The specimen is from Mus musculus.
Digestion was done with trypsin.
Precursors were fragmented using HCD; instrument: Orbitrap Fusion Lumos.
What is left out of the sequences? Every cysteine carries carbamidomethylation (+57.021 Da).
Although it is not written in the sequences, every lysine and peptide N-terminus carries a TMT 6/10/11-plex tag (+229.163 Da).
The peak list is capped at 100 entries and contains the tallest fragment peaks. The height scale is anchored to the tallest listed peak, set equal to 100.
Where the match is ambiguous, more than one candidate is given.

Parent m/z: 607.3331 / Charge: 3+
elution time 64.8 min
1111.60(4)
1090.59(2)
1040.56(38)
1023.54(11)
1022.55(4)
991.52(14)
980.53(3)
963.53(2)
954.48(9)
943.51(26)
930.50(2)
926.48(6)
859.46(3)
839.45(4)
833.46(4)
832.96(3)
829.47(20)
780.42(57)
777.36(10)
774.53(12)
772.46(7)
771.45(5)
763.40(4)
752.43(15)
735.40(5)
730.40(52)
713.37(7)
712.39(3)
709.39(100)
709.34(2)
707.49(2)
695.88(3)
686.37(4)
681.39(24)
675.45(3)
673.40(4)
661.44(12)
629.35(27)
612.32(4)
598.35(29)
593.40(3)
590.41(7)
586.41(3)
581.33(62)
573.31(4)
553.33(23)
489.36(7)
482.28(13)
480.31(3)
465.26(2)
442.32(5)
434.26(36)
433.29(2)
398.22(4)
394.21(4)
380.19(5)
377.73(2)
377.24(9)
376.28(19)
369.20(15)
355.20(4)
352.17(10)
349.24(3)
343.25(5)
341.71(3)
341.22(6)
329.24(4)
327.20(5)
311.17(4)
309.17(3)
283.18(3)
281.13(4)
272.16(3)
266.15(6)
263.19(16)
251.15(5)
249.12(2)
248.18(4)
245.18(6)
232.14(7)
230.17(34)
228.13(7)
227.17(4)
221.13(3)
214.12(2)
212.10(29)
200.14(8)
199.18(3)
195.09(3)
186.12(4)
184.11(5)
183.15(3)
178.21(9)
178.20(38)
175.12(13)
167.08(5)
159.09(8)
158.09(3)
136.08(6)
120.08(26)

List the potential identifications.
FGFQAPNVTFLHGR
Estimated probability: 0.99

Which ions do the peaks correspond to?
ion	m/z
imm. F	120.08
y1-NH3	158.09
y1	175.12
internal PN-CO	184.11
internal NV-CO	186.12
internal HG	195.09
internal PN	212.10
internal NV	214.12
internal TF-CO	221.13
cleaved tag	230.17
y2	232.14
internal TF	249.12
internal LH	251.15
internal PNV	311.17
a1	349.24
y3-NH3	352.17
y3	369.20
b1	377.24
internal FLH	398.22
b2	434.26
y4-NH3	465.26
y4	482.28
a3	553.33
b3	581.33
y5-NH3	612.32
y5	629.35
a4	681.39
b4	709.39
y6-H2O	712.39
y6-NH3	713.37
y6	730.40
a5	752.43
b5-NH3	763.40
b5	780.42
y7	829.47
b6-H2O	859.46
y8-NH3	926.48
y8	943.51
a7	963.53
b7	991.52
y9-H2O	1022.55
y9-NH3	1023.54
y9	1040.56
b8	1090.59
y10	1111.60